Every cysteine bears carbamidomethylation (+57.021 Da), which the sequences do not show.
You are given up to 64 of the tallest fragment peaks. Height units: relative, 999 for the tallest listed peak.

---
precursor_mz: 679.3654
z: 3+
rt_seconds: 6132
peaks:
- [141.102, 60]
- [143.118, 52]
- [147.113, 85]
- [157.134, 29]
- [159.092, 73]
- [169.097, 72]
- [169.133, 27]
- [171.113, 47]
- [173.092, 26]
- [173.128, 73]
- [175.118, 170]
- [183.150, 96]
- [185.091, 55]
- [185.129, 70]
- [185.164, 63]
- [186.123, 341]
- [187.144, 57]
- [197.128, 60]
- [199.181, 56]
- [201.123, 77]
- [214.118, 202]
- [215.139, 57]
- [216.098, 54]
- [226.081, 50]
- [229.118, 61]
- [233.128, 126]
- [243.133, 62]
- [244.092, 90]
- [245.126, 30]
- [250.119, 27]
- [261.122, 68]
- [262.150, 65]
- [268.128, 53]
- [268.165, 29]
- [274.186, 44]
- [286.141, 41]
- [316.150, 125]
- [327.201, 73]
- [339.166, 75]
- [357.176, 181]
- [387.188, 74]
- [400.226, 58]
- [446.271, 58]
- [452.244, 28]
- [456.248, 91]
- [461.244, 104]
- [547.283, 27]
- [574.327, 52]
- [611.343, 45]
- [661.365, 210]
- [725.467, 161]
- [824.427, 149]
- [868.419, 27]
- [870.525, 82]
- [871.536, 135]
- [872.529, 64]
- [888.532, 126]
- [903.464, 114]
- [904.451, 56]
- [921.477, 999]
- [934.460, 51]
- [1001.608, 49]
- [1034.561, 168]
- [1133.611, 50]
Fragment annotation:
175.118  y1 +R
262.150  y2 +S
446.271  y4 +AL
574.327  y5 +Q
661.365  y6 +S
824.427  y7 +Y
921.477  y8 +P
461.244  y8 2+
1034.561  y9 +L
1133.611  y10 +V
214.118  b2 +NV
327.201  b3 +L
547.283  b5 +GY
903.464  b9
245.126  y2-NH3
904.451  y8-NH3
452.244  y8-H2O 2+
186.123  a2
143.118  internal-LG-CO
157.134  internal-AL-CO
171.113  internal-LG
173.092  internal-TA
173.128  internal-LS-CO
185.091  internal-PS
185.129  internal-AL
201.123  internal-LS
216.098  internal-SQ
233.128  internal-YP-CO
261.122  internal-YP
268.128  internal-PST-H2O
286.141  internal-PST
357.176  internal-PSTA
456.248  internal-PSTAV
Interpretation: NVLGYPSTAVLPYSQALSR
P(correct): 0.99
Modifications: none
Elemental formula: C92H146N24O28
Calculated mass: 2035.0738 Da
Matched intensity: 65%
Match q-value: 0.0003
Precursor neutral mass: 2035.074 Da
Order not shown by the fragments: N1-V2, G4-Y5, P6-A9, A16-L17

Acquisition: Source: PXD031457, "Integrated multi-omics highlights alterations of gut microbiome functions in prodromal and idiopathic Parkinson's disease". Sample conditions: organism: human gut metagenome; material: feces. The sample was digested using trypsin. For these measurements the instrument was Q Exactive HF.